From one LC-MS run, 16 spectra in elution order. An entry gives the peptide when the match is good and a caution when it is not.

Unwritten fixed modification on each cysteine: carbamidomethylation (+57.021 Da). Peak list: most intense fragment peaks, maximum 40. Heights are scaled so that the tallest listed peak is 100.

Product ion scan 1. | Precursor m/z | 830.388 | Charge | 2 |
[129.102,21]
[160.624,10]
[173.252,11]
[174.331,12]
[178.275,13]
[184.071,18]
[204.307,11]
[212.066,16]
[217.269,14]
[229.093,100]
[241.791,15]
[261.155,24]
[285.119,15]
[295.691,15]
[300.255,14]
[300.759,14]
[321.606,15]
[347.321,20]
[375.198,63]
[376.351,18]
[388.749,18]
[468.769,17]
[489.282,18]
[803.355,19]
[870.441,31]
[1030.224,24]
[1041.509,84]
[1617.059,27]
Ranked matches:
1) NNSTTTGNGPNNINNK 90%
Assigned peaks:
- y1-H2O, 129.10
- b2-NH3, 212.07
- b2, 229.09
- y2, 261.16
- y3, 375.20
- y8, 870.44
- y10, 1041.51

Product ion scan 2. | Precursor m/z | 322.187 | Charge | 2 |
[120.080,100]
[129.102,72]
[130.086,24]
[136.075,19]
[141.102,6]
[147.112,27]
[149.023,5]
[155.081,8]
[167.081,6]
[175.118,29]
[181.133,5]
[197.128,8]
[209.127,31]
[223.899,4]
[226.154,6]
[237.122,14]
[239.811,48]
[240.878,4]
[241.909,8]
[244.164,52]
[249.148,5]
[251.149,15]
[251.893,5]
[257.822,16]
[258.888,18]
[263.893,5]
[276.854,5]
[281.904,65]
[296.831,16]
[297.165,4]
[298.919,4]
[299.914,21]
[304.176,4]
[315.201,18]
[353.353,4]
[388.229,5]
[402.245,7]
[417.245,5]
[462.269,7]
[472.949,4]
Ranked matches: no peptide assigned

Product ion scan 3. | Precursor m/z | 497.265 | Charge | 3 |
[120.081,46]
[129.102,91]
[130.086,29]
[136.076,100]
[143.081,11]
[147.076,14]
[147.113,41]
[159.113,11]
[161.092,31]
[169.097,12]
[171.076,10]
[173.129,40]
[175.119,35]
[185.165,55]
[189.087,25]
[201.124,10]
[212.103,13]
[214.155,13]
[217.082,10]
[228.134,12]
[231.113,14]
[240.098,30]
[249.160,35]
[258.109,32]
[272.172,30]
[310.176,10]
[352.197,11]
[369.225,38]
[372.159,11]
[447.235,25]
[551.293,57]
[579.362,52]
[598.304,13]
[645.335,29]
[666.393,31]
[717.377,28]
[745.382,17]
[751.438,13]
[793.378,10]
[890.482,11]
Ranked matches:
1) TSSIPNSHSPIPPR 99%
Assigned peaks:
- a2, 161.09
- b2-H2O, 171.08
- y1, 175.12
- b2, 189.09
- b3-H2O, 258.11
- y2, 272.17
- y3-NH3, 352.20
- y3, 369.23
- y10^2, 551.29
- y5, 579.36
- y6, 666.39
- y8, 890.48

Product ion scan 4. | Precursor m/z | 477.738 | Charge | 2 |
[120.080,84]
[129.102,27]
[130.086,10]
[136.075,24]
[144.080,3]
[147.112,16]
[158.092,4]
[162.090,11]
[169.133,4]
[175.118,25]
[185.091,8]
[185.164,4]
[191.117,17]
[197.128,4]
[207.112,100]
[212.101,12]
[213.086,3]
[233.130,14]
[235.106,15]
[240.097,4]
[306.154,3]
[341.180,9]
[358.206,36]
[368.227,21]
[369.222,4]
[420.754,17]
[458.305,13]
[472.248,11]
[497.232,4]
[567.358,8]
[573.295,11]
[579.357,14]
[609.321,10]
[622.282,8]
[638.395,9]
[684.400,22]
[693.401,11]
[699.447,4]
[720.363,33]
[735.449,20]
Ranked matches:
1) SFFTNPNK 95%
Assigned peaks:
- immonium F, 120.08
- y1-H2O, 129.10
- y1-NH3, 130.09
- y1, 147.11
- a2, 207.11
- int NP, 212.10
- b2, 235.11
- y3-NH3, 341.18
- y3, 358.21
- y4, 472.25
- y5, 573.30
- y6, 720.36

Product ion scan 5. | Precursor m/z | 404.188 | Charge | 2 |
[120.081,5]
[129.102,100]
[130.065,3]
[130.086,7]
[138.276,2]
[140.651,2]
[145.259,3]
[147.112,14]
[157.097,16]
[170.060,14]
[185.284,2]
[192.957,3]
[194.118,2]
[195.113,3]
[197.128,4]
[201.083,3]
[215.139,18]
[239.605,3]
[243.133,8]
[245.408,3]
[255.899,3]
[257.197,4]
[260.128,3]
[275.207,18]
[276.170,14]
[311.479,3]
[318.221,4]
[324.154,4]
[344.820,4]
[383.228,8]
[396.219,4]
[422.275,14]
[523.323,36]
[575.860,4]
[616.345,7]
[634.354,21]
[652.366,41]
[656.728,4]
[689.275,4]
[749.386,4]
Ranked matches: no reliable match

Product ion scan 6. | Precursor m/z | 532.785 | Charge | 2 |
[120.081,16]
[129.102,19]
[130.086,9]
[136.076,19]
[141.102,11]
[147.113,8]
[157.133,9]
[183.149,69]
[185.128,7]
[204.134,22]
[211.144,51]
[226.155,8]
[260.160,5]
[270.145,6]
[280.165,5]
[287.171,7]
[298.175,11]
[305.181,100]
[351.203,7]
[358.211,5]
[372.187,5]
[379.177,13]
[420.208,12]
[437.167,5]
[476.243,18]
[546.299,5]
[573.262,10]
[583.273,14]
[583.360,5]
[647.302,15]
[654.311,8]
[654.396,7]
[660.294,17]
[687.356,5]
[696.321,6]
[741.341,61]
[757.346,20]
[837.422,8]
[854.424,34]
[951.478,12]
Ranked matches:
1) LPLGEFSSSK 85%
Assigned peaks:
- immonium F, 120.08
- y1-H2O, 129.10
- y1-NH3, 130.09
- y1, 147.11
- a2, 183.15
- b2, 211.14
- y9^2, 476.24
- y7, 741.34
- y8, 854.42
- y9, 951.48

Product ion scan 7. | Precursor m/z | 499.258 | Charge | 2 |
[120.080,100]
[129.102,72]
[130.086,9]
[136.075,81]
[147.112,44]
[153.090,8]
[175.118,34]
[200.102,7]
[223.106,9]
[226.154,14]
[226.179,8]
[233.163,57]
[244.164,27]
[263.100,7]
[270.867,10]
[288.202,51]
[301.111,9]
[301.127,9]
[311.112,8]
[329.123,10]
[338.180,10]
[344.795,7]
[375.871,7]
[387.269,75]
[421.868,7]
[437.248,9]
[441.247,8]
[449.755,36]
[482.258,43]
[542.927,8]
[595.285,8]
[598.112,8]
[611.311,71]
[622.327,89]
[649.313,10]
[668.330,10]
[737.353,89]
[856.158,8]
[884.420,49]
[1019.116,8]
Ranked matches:
1) IFDGQVYR 95%
Assigned peaks:
- immonium F, 120.08
- immonium Y, 136.08
- y1, 175.12
- a2, 233.16
- int FD, 263.10
- int DGQ, 301.11
- y2, 338.18
- y3, 437.25
- y5, 622.33
- y6, 737.35
- y7, 884.42

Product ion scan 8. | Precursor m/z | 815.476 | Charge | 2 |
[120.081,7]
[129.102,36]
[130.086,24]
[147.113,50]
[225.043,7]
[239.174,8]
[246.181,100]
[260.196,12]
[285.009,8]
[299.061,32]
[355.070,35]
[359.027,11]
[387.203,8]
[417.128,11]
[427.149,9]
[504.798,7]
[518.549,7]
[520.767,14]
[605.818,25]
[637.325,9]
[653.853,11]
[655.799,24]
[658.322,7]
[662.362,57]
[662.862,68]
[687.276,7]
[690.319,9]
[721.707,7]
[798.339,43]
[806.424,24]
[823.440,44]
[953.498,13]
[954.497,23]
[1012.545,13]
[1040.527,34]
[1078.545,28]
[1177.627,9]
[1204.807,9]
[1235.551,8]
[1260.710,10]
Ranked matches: unidentified

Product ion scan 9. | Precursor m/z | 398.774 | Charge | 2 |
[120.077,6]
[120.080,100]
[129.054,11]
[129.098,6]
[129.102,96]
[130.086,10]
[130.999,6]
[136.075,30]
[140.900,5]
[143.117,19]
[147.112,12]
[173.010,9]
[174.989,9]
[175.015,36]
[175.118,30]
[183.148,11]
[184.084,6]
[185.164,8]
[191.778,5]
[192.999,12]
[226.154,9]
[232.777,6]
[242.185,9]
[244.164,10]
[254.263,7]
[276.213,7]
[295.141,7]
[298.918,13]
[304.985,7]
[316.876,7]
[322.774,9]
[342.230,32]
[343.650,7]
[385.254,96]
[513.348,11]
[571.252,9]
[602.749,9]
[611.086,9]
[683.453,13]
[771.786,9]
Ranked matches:
1) ILGKIPR 50%
Assigned peaks:
- y1, 175.12
- y6^2, 342.23
- y3, 385.25
- y4, 513.35
- y6, 683.45

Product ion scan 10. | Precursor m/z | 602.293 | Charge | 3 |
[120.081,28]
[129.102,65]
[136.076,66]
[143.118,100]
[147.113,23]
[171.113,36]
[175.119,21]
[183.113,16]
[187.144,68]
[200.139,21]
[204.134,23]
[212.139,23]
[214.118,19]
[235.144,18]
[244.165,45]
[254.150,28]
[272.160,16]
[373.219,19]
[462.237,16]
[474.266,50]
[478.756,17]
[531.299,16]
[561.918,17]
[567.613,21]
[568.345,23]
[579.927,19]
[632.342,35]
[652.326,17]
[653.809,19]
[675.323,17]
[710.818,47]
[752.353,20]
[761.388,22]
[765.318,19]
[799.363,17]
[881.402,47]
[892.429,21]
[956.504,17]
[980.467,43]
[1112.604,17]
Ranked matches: none found

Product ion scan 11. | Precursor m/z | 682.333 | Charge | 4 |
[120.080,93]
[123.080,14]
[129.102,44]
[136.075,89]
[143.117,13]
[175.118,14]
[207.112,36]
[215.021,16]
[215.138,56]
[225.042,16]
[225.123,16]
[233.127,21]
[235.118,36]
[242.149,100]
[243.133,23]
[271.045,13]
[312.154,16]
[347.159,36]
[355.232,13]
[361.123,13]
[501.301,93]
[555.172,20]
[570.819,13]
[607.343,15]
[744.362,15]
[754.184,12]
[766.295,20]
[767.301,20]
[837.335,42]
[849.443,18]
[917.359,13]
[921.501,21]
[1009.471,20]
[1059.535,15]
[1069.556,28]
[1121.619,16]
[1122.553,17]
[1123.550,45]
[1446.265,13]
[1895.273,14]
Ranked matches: no confident match

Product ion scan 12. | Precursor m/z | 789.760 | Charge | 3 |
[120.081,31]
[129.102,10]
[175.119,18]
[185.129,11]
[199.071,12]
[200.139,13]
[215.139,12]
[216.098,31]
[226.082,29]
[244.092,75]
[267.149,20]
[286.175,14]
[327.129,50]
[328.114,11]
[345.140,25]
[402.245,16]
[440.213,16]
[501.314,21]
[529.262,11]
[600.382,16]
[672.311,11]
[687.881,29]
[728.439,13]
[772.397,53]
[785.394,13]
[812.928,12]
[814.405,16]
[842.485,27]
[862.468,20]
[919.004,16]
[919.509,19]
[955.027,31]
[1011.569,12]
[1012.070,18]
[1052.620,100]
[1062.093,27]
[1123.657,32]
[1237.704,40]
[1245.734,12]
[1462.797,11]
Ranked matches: no confident match

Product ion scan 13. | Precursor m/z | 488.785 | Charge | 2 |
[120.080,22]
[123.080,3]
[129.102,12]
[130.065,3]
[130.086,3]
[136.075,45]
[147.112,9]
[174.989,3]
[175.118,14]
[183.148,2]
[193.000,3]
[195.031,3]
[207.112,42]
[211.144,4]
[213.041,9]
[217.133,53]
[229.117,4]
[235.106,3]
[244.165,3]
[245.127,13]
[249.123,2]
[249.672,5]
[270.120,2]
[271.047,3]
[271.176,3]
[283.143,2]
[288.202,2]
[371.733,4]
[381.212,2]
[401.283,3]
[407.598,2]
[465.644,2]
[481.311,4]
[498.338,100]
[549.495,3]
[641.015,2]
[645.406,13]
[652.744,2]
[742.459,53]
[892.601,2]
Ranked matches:
1) SLMFPLLR 90%
Assigned peaks:
- immonium F, 120.08
- y1, 175.12
- y4^2, 249.67
- y2-NH3, 271.18
- y2, 288.20
- y3, 401.28
- y4-NH3, 481.31
- y4, 498.34
- y5, 645.41

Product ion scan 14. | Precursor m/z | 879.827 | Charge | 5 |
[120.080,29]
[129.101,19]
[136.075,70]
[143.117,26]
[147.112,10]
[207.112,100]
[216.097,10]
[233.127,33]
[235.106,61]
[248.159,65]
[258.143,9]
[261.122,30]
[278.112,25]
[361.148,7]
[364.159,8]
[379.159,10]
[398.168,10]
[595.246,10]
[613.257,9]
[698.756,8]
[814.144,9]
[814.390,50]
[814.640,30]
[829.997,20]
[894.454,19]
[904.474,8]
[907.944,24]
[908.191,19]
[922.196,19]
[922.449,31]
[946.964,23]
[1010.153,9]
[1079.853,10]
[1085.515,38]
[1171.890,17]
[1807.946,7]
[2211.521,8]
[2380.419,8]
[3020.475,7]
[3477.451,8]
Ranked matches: no confident match

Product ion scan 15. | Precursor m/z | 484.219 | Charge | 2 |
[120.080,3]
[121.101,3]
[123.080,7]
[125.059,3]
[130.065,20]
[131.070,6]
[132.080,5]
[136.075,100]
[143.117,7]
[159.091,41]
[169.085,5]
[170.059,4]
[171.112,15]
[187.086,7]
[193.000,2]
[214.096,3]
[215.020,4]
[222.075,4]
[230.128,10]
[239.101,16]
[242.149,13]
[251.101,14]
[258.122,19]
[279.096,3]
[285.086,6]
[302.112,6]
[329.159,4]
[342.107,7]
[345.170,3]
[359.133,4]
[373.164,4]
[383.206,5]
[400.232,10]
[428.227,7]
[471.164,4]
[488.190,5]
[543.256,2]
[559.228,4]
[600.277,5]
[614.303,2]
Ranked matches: no confident match

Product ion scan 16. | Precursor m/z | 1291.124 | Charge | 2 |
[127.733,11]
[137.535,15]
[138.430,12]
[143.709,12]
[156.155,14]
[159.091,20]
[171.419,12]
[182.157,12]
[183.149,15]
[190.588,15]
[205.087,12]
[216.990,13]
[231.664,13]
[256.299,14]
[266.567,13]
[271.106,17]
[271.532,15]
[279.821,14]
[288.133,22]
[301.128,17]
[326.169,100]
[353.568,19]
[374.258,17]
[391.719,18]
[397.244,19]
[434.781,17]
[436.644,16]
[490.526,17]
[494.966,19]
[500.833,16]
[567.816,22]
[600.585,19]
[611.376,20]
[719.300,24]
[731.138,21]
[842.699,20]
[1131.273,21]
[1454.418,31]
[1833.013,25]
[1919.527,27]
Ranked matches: no reliable match

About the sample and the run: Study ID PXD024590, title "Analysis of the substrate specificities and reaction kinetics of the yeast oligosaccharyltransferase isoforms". The sample comes from Saccharomyces cerevisiae. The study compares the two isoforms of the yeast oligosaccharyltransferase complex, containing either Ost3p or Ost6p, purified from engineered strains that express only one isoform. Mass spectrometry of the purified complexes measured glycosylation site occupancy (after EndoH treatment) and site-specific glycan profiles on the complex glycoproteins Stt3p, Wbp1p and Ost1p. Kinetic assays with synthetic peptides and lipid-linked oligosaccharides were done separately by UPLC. Recorded for this sample: strain: BY4742 derivative; material: purified oligosaccharyltransferase complex; genotype: OST3 complex only (ost6 deletion, OST3 overexpression, OST4-1D4 tag); extract: tryptic peptides, EndoH deglycosylated. Protease: trypsin. Acquired on Q Exactive with HCD.